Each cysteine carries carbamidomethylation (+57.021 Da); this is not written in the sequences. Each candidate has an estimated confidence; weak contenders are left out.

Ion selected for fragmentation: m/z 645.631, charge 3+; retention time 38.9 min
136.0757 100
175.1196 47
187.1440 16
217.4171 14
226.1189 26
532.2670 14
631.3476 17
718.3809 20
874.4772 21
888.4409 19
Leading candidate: YNCDVYVM[+15.9949]GVSGVDGKR
ID confidence: good
Elemental formula: C81H127N23O28S2
Matched intensity: 70%
Bond coverage: 4 of 16
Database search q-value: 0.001
Peak annotations: 136.0757: Y immonium, 175.1196: y1, 631.3476: y6, 718.3809: y7, 874.4772: y9

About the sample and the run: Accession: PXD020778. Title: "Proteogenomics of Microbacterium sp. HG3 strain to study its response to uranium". Species: Microbacterium sp. Recorded for this sample: strain: HG3. The protease here was trypsin. The instrument in this experiment was Q Exactive HF.